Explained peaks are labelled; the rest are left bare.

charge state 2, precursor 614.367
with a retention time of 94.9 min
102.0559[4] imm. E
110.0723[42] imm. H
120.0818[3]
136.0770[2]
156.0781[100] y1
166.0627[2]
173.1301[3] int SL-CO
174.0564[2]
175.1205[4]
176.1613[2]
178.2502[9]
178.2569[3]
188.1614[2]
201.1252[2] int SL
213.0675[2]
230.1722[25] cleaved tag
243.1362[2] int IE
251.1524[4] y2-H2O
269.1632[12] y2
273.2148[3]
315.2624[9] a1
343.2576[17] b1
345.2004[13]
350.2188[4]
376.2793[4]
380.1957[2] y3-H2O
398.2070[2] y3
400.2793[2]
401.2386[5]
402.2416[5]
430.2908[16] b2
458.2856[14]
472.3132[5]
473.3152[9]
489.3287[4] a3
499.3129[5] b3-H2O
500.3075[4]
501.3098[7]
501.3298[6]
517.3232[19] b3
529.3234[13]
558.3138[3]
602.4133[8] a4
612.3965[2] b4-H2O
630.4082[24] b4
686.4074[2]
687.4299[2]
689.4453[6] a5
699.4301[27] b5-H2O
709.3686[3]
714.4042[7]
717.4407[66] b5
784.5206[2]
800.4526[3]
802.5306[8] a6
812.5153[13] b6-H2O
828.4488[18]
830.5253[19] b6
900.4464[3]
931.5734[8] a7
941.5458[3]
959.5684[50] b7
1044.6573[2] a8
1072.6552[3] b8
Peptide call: (+229.16)-LSSLSIEIH (very strong)
Molecular formula: C52[13C]4H95N12[15N]O17; Explained intensity: 75%; Bonds covered: 8 of 8; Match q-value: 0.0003; Source protein: Large ribosomal subunit protein bL9 (rplI, B8G0I9); Species: Desulfitobacterium hafniense; Order taken from the database: none

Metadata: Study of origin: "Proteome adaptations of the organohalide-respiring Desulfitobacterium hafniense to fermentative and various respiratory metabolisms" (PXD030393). Sample organism: Desulfitobacterium hafniense DCB-2. The digesting enzyme was trypsin. Setup: Orbitrap Fusion Lumos, HCD.